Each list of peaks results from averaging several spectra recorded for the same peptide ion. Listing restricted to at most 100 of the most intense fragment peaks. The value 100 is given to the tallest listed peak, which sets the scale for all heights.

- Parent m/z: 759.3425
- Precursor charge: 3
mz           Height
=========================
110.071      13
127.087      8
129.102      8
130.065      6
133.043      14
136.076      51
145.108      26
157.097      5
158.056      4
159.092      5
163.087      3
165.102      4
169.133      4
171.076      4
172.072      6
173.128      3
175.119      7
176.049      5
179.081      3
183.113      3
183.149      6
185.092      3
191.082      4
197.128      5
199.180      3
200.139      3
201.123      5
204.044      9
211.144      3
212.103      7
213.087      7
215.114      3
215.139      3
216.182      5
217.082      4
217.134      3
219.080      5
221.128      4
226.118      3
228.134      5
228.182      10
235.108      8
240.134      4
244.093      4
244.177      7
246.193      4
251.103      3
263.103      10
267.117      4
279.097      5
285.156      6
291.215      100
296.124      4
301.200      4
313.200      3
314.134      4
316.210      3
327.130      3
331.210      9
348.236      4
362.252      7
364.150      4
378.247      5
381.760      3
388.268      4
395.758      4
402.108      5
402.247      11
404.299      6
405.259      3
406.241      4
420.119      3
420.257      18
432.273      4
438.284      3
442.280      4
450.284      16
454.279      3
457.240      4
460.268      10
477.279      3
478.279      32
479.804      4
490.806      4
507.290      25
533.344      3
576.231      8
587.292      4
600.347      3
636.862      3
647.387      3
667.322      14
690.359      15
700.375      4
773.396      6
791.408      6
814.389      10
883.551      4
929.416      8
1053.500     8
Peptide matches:
1. (itraq4)-VSFPDTFDMYDFC(cam)SEK(itraq4) (confidence 99%)
Modified residues: an iTRAQ 4-plex tag on the N-terminus, carbamidomethylation on C13 and an iTRAQ 4-plex tag on K16
Calculated monoisotopic mass: 2275.0057 Da
Intensity explained: 60%
Fragment matches: y_1 = 291.215 | y_2 = 420.257 | y_3 = 507.290 | y_4 = 667.322 | y_5 = 814.389 | y_6 = 929.416 | b_1 = 244.177 | b_2 = 331.210 | b_3 = 478.279 | b_5 = 690.359 | b_6 = 791.408 | b_8 = 1053.500 | y_2-H2O = 402.247 | b_2-H2O = 313.200 | b_3-H2O = 460.268 | b_6-H2O = 773.396 | a_1 = 216.182 | a_3 = 450.284 | internal PD-CO = 185.092 | internal PD = 213.087 | internal DT = 217.082 | internal SF = 235.108 | internal YD-CO = 251.103 | internal FD = 263.103 | internal YD = 279.097 | internal PDT-H2O = 296.124 | internal PDT = 314.134 | internal DTF = 364.150 | internal PDTFD = 576.231 | immonium C(cam) = 133.043 | immonium Y = 136.076 | tag ion = 145.108

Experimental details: Sample species: Plasmodium falciparum. The spectra were recorded with HCD fragmentation.